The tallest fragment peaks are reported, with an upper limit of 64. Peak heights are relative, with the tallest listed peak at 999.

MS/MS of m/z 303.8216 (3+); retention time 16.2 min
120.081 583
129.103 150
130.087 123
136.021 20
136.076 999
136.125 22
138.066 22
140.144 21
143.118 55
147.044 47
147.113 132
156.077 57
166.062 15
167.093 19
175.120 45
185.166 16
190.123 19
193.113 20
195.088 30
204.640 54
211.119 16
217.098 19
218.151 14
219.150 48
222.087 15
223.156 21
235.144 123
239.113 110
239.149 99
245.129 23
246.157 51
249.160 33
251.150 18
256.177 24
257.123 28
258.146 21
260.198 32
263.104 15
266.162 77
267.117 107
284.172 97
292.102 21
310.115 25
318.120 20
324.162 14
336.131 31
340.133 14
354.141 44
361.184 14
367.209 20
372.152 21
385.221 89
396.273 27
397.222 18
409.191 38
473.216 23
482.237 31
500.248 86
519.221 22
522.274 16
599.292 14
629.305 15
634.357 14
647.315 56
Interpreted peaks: [(120.081, "imm(F)"), (129.103, "y1-H2O"), (130.087, "y1-NH3"), (136.076, "imm(Y)"), (147.113, "y1"), (193.113, "y3^2"), (211.119, "int(TH-CO)"), (235.144, "a2"), (239.113, "int(TH)"), (245.129, "b2-H2O"), (263.104, "int(FD)"), (266.162, "y2-H2O"), (284.172, "y2"), (324.162, "y5^2"), (336.131, "int(DTH-H2O)"), (354.141, "int(DTH)"), (367.209, "y3-H2O"), (385.221, "y3"), (482.237, "y4-H2O"), (500.248, "y4"), (629.305, "y5-H2O"), (647.315, "y5")]
Sequence: YVFDTHK
Estimated probability: 99%
Could also be: n/a
Intensity explained: 69%; Cleavages seen: 5 of 6; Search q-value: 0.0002; Precursor neutral mass: 908.443 Da

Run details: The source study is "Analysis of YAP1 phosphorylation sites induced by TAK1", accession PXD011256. The sample was obtained from Homo sapiens. Recorded for this sample: strain: HEK293T; material: cells; genotype: Flag-YAP with HA-TAK1 overexpression; extract: anti-Flag immunoprecipitate (YAP). Enzymatic digestion was performed using trypsin. Precursors were fragmented using HCD; instrument: LTQ Orbitrap Elite.